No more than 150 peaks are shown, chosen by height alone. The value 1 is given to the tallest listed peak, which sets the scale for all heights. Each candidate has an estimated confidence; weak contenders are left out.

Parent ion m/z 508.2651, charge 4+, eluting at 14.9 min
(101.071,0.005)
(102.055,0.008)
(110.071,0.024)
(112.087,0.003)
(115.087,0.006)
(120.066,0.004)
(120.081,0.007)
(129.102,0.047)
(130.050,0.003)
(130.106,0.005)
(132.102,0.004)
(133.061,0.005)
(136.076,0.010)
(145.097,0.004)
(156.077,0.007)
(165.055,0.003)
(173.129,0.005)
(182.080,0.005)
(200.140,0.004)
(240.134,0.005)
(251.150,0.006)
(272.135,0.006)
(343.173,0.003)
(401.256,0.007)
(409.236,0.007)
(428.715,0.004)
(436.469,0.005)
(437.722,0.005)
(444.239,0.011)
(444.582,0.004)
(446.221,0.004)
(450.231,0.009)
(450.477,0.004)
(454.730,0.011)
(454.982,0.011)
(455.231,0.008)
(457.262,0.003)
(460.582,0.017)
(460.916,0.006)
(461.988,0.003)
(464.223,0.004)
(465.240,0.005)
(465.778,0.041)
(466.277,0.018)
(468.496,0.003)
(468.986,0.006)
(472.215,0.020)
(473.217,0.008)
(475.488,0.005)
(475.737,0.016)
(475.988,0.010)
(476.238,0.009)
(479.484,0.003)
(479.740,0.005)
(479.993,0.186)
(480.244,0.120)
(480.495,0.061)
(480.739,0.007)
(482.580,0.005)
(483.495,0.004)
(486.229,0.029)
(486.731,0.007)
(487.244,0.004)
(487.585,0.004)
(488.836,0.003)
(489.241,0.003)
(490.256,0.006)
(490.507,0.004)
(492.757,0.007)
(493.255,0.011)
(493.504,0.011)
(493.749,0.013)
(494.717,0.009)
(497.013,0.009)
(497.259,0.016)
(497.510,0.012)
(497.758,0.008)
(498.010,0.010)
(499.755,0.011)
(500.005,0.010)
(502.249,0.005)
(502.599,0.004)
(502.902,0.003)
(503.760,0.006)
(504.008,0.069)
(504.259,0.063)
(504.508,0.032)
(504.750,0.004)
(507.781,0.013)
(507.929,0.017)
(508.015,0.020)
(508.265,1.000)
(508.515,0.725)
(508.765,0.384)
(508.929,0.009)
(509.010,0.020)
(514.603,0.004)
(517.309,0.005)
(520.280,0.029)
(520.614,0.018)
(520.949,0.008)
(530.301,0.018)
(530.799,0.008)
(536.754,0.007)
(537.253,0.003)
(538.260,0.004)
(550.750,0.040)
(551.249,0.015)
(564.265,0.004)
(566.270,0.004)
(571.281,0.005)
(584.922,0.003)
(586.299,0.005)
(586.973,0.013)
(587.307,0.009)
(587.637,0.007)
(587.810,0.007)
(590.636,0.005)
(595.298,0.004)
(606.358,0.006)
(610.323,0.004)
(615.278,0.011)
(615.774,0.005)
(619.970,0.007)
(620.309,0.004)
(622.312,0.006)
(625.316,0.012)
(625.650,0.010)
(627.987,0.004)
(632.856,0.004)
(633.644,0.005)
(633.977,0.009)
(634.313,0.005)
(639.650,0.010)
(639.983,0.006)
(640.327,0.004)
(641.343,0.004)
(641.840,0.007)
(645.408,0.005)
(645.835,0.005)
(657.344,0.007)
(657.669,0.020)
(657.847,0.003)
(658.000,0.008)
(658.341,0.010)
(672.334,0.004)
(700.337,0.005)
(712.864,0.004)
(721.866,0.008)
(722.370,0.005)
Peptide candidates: {"RDAEVERDEERKQRTL": "99%"}
PTMs: none
Calculated monoisotopic mass: 2029.0301 Da
Matched intensity: 71%
Bonds covered: 13 of 15
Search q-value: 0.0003
Protein match: Myosin-14 (MYH14, Q7Z406)
Protein positions: 1616-1631
Protein's organism: Homo sapiens
Order not fixed by the main ion series: Q13-T15
Identified fragments: 508.265 -> precursor^4, 508.515 -> precursor^4+i, 508.765 -> precursor^4+2i, 504.008 -> precursor-NH3^4, 504.259 -> precursor-NH3^4+i, 465.778 -> y7^2, 550.750 -> b9^2, 504.508 -> precursor-NH3^4+2i, 486.229 -> b8^2, 520.280 -> y12^3, 472.215 -> b4, 466.277 -> y7^2+i, 530.301 -> y8^2, 520.614 -> y12^3+i, 551.249 -> b9^2+i, 586.973 -> y14^3, 625.316 -> y15^3, 615.278 -> b10^2, 444.239 -> y10^3, 625.650 -> y15^3+i, 587.307 -> y14^3+i, 633.977 -> b15^3+i, 102.055 -> Imm-E, 721.866 -> y11-NH3^2, 530.799 -> y8^2+i, 520.949 -> y12^3+2i, 473.217 -> b4+i, 486.731 -> b8^2+i, 587.637 -> y14^3+2i, 657.344 -> y10-NH3^2, 401.256 -> y6^2, 272.135 -> b2, 503.760 -> precursor-H2O^4, 722.370 -> y11-NH3^2+i, 645.408 -> y5, 517.309 -> y4, 634.313 -> b15^3+2i, 571.281 -> b5, 101.071 -> Imm-Q, 633.644 -> b15^3, 615.774 -> b10^2+i, 428.715 -> b7^2, 132.102 -> y1, 343.173 -> b3, 657.847 -> y10-NH3^2+i, 457.262 -> y7-NH3^2, 112.087 -> Imm-R-NH3

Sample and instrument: In terms of species, the sample is from Homo sapiens. Recorded for this sample: material: prefrontal cortex, sarkosyl-insoluble filament extract; clinical group: FTLD-TDP type C; extract: sarkosyl-insoluble, chymotrypsin digest; fraction: 1. Protein cleavage by chymotrypsin. For these measurements the instrument was Q Exactive Plus and fragmentation was done by HCD.